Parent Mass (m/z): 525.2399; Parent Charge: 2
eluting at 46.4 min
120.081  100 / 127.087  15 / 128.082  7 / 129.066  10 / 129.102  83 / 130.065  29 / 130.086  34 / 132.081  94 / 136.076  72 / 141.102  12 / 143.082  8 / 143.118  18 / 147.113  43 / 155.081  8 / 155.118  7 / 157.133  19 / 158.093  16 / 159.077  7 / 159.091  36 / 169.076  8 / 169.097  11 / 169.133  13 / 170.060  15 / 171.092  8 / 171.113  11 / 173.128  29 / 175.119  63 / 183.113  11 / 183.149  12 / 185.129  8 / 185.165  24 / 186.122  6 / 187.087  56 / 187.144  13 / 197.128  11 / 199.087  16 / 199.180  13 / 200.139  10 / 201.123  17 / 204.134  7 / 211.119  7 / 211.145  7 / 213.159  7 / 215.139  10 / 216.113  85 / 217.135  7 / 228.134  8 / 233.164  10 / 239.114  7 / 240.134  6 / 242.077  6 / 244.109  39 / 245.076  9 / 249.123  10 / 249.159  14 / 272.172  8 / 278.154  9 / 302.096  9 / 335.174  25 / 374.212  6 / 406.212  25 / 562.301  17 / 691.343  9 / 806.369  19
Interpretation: GWDEGVAGMK [secure]
Mods: none; Elemental formula: C45H68N12O15S; Theoretical neutral mass: 1048.4648 Da; Cleavages seen: 7 of 9; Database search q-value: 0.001; Residues whose order the peaks leave open: G1-W2, G5-V6
Fragment matches: 147.113 = y1, 278.154 = y2, 335.174 = y3, 406.212 = y4, 562.301 = y6, 691.343 = y7, 806.369 = y8, 244.109 = b2, 129.102 = y1-H2O, 130.086 = y1-NH3, 216.113 = a2, 228.134 = int GVA, 302.096 = int DEG, 159.091 = imm W

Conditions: Recorded for this sample: organism: wastewater treatment plant microbial community; extract: total protein, tryptic peptides. Digest: trypsin. Mass spectrometer: Q Exactive Plus. Fragmentation method: HCD.